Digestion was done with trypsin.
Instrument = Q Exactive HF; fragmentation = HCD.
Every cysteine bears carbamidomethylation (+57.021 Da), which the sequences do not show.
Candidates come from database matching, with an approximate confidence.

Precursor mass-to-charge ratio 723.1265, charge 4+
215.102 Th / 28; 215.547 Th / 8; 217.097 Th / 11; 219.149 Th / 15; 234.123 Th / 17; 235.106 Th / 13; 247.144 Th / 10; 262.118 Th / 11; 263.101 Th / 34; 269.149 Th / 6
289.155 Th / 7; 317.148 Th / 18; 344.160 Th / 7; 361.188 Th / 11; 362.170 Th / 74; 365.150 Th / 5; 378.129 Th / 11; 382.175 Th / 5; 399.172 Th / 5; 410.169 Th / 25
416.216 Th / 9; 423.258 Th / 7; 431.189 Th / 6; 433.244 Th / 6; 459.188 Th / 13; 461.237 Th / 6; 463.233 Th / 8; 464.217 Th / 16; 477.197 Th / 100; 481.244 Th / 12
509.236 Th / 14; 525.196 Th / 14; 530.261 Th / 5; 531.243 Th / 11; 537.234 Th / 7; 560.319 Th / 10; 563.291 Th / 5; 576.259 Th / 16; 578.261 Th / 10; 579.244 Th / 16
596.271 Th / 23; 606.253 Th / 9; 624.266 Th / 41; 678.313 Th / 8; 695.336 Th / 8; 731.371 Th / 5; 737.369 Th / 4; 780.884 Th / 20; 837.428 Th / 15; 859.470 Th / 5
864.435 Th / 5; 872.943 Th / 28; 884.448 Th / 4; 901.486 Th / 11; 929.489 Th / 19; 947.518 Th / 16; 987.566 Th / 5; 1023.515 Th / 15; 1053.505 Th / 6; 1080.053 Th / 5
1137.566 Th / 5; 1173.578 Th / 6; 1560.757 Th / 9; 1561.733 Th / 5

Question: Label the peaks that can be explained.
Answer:
m/z 423.258: y3
m/z 560.319: y4
m/z 859.470: y7
m/z 987.566: y8
m/z 737.369: y12^2+
m/z 1560.757: y13
m/z 780.884: y13^2+
m/z 837.428: y14^2+
m/z 872.943: y15^2+
m/z 929.489: y16^2+
m/z 1023.515: y18^2+
m/z 1080.053: y19^2+
m/z 1137.566: y20^2+
m/z 262.118: b2
m/z 361.188: b3
m/z 731.371: b7
m/z 901.486: b9
m/z 864.435: y15-NH3^2+
m/z 344.160: b3-NH3
m/z 884.448: b9-NH3
m/z 234.123: a2

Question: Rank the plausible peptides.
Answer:
#1 NFVALADLGMLAISENNEKDAIHYLK | near certain